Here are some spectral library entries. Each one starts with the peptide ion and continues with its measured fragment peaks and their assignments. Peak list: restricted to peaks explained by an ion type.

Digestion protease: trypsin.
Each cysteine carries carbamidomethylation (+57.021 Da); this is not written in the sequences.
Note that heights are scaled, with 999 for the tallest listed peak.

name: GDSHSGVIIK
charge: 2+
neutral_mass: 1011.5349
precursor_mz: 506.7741
ions:
  130.087: 258  # y1-NH3
  147.112: 697  # y1
  244.132: 215  # internal SGV
  397.150: 473  # b4
  484.178: 302  # b5
  529.371: 270  # y5
  541.206: 271  # b6
  612.275: 391  # a7
  616.395: 525  # y6
  640.271: 563  # b7
  753.353: 999  # b8
  753.464: 282  # y7
  840.497: 607  # y8
  866.445: 430  # b9
Confidence: 0.99

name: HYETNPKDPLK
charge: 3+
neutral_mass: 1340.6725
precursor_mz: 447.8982
ions:
  110.071: 999  # immonium H
  129.102: 740  # y1-H2O
  130.086: 519  # y1-NH3
  136.076: 196  # immonium Y
  147.113: 724  # y1
  260.196: 139  # y2
  273.133: 203  # a2
  301.128: 431  # b2
  341.182: 160  # internal PKD
  357.249: 622  # y3
  412.160: 124  # b3-H2O
  472.273: 107  # y4
  645.259: 196  # b5
  985.438: 596  # b8
Confidence: 0.99